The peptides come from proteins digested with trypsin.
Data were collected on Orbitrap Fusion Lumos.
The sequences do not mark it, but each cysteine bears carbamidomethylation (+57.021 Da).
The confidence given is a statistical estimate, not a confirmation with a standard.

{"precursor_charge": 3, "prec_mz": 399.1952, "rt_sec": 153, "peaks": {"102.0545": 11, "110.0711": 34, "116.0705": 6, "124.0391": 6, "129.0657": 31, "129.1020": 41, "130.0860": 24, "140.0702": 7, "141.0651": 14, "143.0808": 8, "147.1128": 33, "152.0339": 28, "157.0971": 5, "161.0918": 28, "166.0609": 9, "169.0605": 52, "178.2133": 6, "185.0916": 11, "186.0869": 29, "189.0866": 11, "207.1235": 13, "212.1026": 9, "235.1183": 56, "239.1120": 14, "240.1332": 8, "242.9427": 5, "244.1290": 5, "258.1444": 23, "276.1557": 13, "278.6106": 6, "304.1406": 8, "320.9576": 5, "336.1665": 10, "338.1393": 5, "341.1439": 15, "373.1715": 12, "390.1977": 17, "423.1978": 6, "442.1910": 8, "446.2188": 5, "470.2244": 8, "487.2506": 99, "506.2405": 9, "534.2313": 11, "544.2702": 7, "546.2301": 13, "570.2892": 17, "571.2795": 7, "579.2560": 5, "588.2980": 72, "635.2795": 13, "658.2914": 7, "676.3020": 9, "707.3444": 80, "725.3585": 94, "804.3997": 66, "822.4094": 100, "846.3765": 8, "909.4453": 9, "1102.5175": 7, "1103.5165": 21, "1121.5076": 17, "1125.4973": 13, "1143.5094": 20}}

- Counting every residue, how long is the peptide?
  11 amino acid residues.

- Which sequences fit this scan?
  * GQTSPHTPNEK (99%)

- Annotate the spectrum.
  102.0545 -> E immonium, 110.0711 -> H immonium, 129.1020 -> y1-H2O, 130.0860 -> y1-NH3, 147.1128 -> y1, 157.0971 -> internal-SP-CO, 161.0918 -> internal-TS-CO, 169.0605 -> b2-NH3, 185.0916 -> internal-SP, 186.0869 -> b2, 189.0866 -> internal-TS, 207.1235 -> internal-PH-CO, 212.1026 -> internal-PN, 235.1183 -> internal-PH, 239.1120 -> internal-HT, 244.1290 -> y4 2+, 258.1444 -> y2-H2O, 276.1557 -> y2, 336.1665 -> internal-PHT, 341.1439 -> internal-PNE, 373.1715 -> y3-NH3, 390.1977 -> y3, 423.1978 -> internal-TSPH, 442.1910 -> internal-TPNE, 446.2188 -> y8-H2O 2+, 470.2244 -> y4-NH3, 487.2506 -> y4, 570.2892 -> y5-H2O, 588.2980 -> y5, 676.3020 -> internal-PHTPNE, 707.3444 -> y6-H2O, 725.3585 -> y6, 804.3997 -> y7-H2O, 822.4094 -> y7, 909.4453 -> y8